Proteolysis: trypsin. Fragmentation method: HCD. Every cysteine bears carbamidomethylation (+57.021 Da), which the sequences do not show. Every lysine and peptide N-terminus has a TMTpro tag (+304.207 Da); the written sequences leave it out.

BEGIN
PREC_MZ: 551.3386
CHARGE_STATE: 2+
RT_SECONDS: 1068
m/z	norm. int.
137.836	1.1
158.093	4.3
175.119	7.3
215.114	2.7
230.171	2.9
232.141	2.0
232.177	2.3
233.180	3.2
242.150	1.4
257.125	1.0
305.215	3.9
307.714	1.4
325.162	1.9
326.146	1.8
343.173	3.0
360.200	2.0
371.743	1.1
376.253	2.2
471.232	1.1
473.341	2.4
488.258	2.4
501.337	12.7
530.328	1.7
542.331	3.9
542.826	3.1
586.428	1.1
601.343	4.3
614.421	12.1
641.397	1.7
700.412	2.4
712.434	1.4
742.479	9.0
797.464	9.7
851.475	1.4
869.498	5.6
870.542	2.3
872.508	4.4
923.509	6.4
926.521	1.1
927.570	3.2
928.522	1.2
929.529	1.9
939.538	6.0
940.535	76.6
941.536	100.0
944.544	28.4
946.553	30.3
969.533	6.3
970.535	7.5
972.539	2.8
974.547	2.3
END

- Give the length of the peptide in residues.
  Peptide length = 7 residues.

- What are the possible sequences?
  PVLQQGR (confident, 99%)

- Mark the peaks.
  y1 at 175.119, y2 at 232.141, y3 at 360.200, y4 at 488.258, y5 at 601.343, y6 at 700.412, b2 at 501.337, b3 at 614.421, b4 at 742.479, b5 at 870.542, y1-NH3 at 158.093, y2-NH3 at 215.114, y3-NH3 at 343.173, y4-NH3 at 471.232, a2 at 473.341, a3 at 586.428, p-H2O^2+ at 542.331, p-NH3^2+ at 542.826, intact tag at 305.215